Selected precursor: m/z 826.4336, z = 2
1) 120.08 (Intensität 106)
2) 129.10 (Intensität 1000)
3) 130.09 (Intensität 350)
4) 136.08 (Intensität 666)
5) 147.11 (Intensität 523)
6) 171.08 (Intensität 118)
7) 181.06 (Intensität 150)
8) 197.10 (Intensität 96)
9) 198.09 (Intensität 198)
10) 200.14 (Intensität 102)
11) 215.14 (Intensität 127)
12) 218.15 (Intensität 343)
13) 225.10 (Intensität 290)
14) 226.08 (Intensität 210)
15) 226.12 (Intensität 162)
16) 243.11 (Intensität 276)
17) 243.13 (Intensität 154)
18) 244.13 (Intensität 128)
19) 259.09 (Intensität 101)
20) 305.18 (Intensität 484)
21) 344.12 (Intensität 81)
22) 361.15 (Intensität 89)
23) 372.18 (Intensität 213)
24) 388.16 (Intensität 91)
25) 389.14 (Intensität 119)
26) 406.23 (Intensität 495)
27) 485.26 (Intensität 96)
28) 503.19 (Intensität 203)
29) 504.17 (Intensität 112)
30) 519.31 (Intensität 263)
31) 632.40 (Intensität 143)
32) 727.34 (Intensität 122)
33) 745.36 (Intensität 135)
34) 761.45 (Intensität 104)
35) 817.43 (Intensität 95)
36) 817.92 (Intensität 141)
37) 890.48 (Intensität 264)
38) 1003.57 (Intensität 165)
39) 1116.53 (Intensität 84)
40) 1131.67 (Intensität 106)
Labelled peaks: y1-H2O 129.10 | y1-NH3 130.09 | imm(Y) 136.08 | y1 147.11 | y2-H2O 200.14 | LT internal 215.14 | y2 218.15 | b2-H2O 225.10 | b2-NH3 226.08 | b2 243.11 | LE internal 243.13 | DK internal 244.13 | EE internal 259.09 | y3 305.18 | LEE internal 372.18 | b3-H2O 388.16 | b3-NH3 389.14 | y4 406.23 | LEEI internal 485.26 | b4-H2O 503.19 | b4-NH3 504.17 | y5 519.31 | y6 632.40 | b6-NH3 745.36 | y7 761.45 | precursor-H2O++ 817.43 | precursor-NH3++ 817.92 | y8 890.48 | y9 1003.57 | b9-NH3 1116.53 | y10 1131.67
Sequences that fit:
#1 QNYDKLEEILTSAK 99%
Elemental formula: C72H118N18O26
Calculated monoisotopic mass: 1650.8465 Da
Share of listed intensity explained: 87%
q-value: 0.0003
Protein match: Phenylalanine--tRNA ligase beta subunit (pheT, Q73LD8)
Organism: Treponema denticola
Precursor neutral mass: 1650.853 Da

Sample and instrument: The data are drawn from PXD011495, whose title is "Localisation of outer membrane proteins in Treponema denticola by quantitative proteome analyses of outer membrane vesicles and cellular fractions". This one is from Treponema denticola ATCC 35405. Sample details: strain: ATCC 35405. Proteins were proteolysed with trypsin. Tandem mass spectra were obtained on Q Exactive by means of HCD fragmentation.